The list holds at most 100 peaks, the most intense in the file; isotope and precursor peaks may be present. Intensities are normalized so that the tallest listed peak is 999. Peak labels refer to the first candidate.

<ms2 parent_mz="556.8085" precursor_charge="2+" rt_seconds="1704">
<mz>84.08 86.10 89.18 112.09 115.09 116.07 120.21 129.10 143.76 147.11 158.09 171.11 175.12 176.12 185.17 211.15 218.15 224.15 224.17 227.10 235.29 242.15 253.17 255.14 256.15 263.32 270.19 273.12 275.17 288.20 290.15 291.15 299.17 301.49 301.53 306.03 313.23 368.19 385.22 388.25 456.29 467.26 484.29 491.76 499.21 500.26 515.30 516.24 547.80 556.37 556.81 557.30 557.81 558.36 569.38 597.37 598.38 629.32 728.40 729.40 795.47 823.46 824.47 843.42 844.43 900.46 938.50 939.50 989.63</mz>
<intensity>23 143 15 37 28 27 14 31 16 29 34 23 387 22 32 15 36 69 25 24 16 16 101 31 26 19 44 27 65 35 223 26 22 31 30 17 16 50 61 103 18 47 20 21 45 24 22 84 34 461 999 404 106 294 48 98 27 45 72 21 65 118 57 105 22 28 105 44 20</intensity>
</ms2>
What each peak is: 175.12 y1 | 290.15 y2 | 516.24 y4 | 629.32 y5 | 728.40 y6 | 843.42 y7 | 500.26 y8^2+ | 270.19 b2 | 385.22 b3 | 484.29 b4 | 597.37 b5 | 823.46 b7 | 938.50 b8 | 158.09 y1-NH3 | 273.12 y2-NH3 | 499.21 y4-NH3 | 491.76 y8-NH3^2+ | 253.17 b2-NH3 | 368.19 b3-NH3 | 467.26 b4-NH3 | 456.29 a4 | 569.38 a5 | 795.47 a7 | 547.80 prec-H2O^2+ | 556.81 prec^2+ | 211.15 internal LP | 227.10 internal PE | 86.10 immonium L/I | 112.09 immonium R-NH3 | 176.12 y1 M+1 | 291.15 y2 M+1 | 598.38 b5 M+1 | 729.40 y6 M+1 | 824.47 b7 M+1 | 844.43 y7 M+1 | 939.50 b8 M+1
Candidate: LRDVLPEDR (very high)
Elemental formula: C47H81N15O16
Intensity explained: 61%
Cleavages seen: 7 of 8
Protein match: Coproheme decarboxylase (chdC, A0ABY6IDR7)
Residues: 31-39
Organism: Streptomyces peucetius
Measured neutral mass: 1111.602 Da

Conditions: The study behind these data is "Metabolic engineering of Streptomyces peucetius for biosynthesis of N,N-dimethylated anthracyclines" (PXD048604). The sample was obtained from Streptomyces peucetius subsp. caesius. The digest was prepared with trypsin. How were the spectra acquired? On Q Exactive HF, using HCD.